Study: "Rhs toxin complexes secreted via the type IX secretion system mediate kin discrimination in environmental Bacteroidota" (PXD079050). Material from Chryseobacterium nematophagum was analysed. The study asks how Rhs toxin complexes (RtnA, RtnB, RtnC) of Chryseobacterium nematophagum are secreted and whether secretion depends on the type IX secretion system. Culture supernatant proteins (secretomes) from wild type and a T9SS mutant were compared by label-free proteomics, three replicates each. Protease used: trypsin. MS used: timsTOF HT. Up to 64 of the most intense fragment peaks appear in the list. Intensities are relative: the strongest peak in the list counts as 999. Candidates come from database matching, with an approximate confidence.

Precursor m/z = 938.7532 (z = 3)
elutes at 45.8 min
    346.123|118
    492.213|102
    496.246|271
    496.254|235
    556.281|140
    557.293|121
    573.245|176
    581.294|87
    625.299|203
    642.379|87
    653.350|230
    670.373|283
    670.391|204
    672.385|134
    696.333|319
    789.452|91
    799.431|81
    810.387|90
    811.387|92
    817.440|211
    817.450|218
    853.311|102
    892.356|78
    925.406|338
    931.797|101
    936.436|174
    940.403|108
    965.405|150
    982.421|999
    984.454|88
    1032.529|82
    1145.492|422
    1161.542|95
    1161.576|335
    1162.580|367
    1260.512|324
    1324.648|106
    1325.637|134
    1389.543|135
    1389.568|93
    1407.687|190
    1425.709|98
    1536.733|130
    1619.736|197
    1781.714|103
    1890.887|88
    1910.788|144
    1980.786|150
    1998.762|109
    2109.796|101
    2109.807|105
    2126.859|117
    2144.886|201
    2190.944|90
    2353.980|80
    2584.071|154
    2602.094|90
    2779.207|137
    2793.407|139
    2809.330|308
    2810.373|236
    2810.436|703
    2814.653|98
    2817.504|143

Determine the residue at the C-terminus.
It is arginine (R).

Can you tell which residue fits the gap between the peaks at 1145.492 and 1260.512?
Observed 115.020, residue mass 115.027, matched to aspartate (D).

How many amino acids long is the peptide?
24 amino acid residues.

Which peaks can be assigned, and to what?
y4 (496.254); y5 +E (625.299); y6 +A (696.333); y7 +N (810.387); y8 +D (925.406); y9 +G (982.421); y10 +Y (1145.492); y10(2+) (573.245); y11 +D (1260.512); y12 +E (1389.543); y16 (1910.788); y18 +FS (2144.886); y22 (2602.094); b5 (557.293); b6 +I (670.373); b7 +F (817.450); b9 +SQ (1032.529); b10 +E (1161.576); b11 +Y (1324.648); b12 +T (1425.709); y9-NH3 (965.405); y17-NH3 (1980.786); y18-H2O (2126.859); y20-H2O (2353.980); y22-H2O (2584.071); b6-NH3 (653.350); b7-H2O (799.431); b12-H2O (1407.687); b13-H2O (1536.733); a7 (789.452); FSQE internal (492.213); y7 13C (811.387); b10 13C (1162.580)

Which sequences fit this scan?
LVTENIFSQEYTEDYGDNAESYAR - secure, 99%

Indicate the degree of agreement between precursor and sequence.
The expected m/z is 938.7507, making the error +2.6 ppm.

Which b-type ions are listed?
b5, b6, b7, b9, b10, b11 and b12.

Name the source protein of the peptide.
MACPF domain-containing protein (D1632_02700, A0A3M7LDU7), residues 87 to 110 (other genes whose proteins hold it: 1).